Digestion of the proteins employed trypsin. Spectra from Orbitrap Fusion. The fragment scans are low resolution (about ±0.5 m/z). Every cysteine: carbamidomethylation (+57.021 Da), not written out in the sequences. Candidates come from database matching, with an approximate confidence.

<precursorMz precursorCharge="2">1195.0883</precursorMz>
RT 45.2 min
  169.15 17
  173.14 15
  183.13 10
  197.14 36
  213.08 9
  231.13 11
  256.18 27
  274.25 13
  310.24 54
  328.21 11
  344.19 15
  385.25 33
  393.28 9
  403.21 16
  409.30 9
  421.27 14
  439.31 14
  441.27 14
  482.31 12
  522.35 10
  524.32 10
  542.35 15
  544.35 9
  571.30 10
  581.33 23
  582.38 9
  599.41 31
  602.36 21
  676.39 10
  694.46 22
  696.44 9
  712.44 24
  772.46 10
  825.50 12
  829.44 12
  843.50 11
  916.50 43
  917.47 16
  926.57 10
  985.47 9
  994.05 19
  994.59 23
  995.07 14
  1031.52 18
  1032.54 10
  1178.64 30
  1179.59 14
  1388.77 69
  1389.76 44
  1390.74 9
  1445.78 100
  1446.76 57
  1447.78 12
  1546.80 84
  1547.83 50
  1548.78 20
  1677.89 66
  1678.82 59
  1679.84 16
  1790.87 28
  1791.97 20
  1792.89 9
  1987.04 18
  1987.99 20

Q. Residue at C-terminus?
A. Residue: lysine (K).

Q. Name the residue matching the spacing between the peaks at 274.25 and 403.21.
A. Difference 128.96, in line with glutamate (E) (residue mass 129.04).

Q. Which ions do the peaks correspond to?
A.
310.24: y(2) +YK
439.31: y(3) +E
602.36: y(4) +Y
772.46: y(6) +GL
829.44: y(7) +G
916.50: y(8) +S
1031.52: y(9) +D
1178.64: y(10) +F
1388.77: y(12) +PI
1445.78: y(13) +G
1546.80: y(14) +T
1677.89: y(15) +M
1790.87: y(16) +I
1987.04: y(18) +PV
994.05: y(18)(2+)
173.14: b(2) +TA
274.25: b(3) +T
403.21: b(4) +E
599.41: b(6) +PV
712.44: b(7) +I
843.50: b(8) +M
421.27: y(3)-H2O
256.18: b(3)-H2O
385.25: b(4)-H2O
482.31: b(5)-H2O
581.33: b(6)-H2O
694.46: b(7)-H2O
825.50: b(8)-H2O
926.57: b(9)-H2O
571.30: a(6)
582.38: b(6)-H2O+i
917.47: y(8)+i
1032.54: y(9)+i
1179.59: y(10)+i
1389.76: y(12)+i
1446.76: y(13)+i
1547.83: y(14)+i
1678.82: y(15)+i
1791.97: y(16)+i
1987.99: y(18)+i

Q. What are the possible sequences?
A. TATEPVIMTGPIFDSGGLYEYK, 99%